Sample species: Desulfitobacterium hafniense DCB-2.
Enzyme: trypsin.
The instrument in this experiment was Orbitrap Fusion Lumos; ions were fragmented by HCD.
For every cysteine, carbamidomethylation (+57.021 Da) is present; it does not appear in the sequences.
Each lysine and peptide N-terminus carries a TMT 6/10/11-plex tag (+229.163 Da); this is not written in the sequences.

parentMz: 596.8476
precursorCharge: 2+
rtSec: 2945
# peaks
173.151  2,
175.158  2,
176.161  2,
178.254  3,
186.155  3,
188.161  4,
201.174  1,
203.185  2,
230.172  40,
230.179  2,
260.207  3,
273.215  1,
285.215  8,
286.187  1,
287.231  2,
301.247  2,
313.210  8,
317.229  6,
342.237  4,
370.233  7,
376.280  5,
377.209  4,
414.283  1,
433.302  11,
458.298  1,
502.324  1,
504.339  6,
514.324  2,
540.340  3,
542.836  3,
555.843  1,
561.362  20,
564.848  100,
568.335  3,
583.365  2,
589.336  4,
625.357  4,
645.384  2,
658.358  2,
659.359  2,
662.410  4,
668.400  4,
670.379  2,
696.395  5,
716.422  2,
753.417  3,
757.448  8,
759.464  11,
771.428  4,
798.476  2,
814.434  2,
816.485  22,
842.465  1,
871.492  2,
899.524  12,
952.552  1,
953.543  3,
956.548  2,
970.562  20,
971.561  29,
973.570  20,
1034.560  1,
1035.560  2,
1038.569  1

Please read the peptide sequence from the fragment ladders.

Neutral precursor mass: 1191.681 Da, from m/z 596.8476 at charge 2+.

Beginning at water plus a proton (19.018), read the y ions from the C-terminus:
y1 376.280: +357.262 = K(+229.16)
y2 433.302: +57.022 = G
y3 504.339: +71.037 = A
y4 561.362: +57.023 = G
y5 662.410: +101.048 = T
y6 759.464: +97.054 = P
y7 816.485: +57.021 = G
The gap from the last y ion to the whole peptide (MH+) is 376.20, which corresponds to M(+15.99) with the terminal +229.16

Calculated mass 1191.669 Da; matched peptide M[Oxidation]GPTGAGK.

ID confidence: near certain
Matched peaks: 230.172 -> tag ion, 370.233 -> b2-CH4SO, 376.280 -> y1, 377.209 -> b1, 433.302 -> y2, 504.339 -> y3, 561.362 -> y4, 564.848 -> prec-CH4SO++, 568.335 -> b4-CH4SO, 625.357 -> b5-CH4SO, 645.384 -> y5-NH3, 662.410 -> y5, 696.395 -> b6-CH4SO, 753.417 -> b7-CH4SO, 759.464 -> y6, 798.476 -> y7-H2O, 816.485 -> y7